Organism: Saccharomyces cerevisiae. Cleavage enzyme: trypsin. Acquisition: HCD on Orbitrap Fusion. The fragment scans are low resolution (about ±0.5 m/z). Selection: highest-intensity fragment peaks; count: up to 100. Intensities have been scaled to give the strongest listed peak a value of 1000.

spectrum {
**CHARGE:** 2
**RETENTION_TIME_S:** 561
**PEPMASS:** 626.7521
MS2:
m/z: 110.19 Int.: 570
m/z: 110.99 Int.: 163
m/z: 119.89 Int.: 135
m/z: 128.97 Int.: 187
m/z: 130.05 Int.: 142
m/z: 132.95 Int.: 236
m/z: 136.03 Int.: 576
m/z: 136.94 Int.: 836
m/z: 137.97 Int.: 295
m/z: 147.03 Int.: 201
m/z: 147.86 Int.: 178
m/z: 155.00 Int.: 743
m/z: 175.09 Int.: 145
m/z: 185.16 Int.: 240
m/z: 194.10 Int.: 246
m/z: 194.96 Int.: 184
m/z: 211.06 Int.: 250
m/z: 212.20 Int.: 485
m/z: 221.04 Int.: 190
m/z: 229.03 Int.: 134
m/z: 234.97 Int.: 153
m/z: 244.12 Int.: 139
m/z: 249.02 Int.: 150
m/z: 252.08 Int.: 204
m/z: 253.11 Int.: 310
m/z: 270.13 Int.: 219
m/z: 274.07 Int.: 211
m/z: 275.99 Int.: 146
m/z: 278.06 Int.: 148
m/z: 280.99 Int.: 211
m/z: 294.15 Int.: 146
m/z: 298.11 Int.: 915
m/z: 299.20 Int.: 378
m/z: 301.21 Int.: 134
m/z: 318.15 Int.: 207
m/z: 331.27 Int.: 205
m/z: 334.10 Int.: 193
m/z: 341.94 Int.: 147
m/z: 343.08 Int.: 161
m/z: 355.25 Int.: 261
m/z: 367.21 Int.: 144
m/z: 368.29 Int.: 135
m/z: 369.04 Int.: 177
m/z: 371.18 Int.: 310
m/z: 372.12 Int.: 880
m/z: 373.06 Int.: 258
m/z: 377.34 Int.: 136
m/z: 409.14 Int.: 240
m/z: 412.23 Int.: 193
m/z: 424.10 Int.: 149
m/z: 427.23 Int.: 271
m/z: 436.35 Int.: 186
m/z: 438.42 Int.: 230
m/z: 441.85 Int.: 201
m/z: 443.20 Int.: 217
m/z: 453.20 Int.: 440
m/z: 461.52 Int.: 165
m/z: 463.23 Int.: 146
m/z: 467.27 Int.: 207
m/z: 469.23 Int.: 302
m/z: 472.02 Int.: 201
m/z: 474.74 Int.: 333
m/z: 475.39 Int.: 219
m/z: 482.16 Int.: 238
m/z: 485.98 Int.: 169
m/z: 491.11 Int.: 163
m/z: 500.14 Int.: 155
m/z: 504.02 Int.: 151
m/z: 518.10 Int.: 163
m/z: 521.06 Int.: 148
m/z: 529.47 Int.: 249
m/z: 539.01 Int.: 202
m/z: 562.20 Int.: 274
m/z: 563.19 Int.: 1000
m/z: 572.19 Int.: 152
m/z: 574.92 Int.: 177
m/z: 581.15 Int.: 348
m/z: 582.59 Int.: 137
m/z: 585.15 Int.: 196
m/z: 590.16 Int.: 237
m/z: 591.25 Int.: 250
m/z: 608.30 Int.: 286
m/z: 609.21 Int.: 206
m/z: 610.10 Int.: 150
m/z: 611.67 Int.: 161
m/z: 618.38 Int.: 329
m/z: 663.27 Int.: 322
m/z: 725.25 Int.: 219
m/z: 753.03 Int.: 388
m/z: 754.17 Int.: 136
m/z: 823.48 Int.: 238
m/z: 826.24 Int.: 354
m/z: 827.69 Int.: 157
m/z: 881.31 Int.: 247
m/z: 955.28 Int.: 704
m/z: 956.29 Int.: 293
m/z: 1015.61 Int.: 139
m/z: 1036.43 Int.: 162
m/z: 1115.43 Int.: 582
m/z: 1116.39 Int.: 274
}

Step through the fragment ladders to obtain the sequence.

Converting the precursor at m/z 626.7521 (2+) to neutral mass gives 1251.490 Da.

Start at 19.018 (water plus a proton) and follow the y series from the C-terminus:
y(n) 155.00: +135.98 = a gap, not read here
y(n) 212.20: +57.20 = G
y(n) 372.12: +159.92 = C(+57.02)
y(n) 500.14: +128.02 = K/Q
y(n) 663.27: +163.13 = Y
y(n) 826.24: +162.97 = Y
y(n) 955.28: +129.04 = E
y(n) 1115.43: +160.15 = C(+57.02)
Taking the last y ion from MH+ leaves 137.07 = H

With a proton (1.007) as the starting point, the b ladder from the N-terminus reads:
b2 298.11: +297.10 = a gap that could be C(+57.02) + H
b3 427.23: +129.12 = E
b4 590.16: +162.93 = Y
b5 753.03: +162.87 = Y
b6 881.31: +128.28 = K/Q
From: last b ion; to: whole peptide (MH+ - H2O); difference: 353.18 = a gap, not read here

Partial sequence: HC(+57.02)EYY(K/Q)C(+57.02)G[gap 135.98].

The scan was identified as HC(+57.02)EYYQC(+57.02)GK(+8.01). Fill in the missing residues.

Gap 135.98 -> K(+8.01) (136.109)
Total: 1251.489 Da calculated, 1251.490 Da from the precursor.

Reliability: 0.99
Identified fragments: 155.00 is y1+; 212.20 is y2+; 372.12 is y3+; 500.14 is y4+; 663.27 is y5+; 826.24 is y6+; 955.28 is y7+; 1115.43 is y8+; 298.11 is b2+; 427.23 is b3+; 590.16 is b4+; 753.03 is b5+; 881.31 is b6+; 136.94 is y1-H2O+; 194.10 is y2-H2O+; 409.14 is b3-H2O+; 572.19 is b4-H2O+; 270.13 is a2+; 136.03 is Y immonium; 373.06 is y3+ iso1; 754.17 is b5+ iso1; 956.29 is y7+ iso1; 1116.39 is y8+ iso1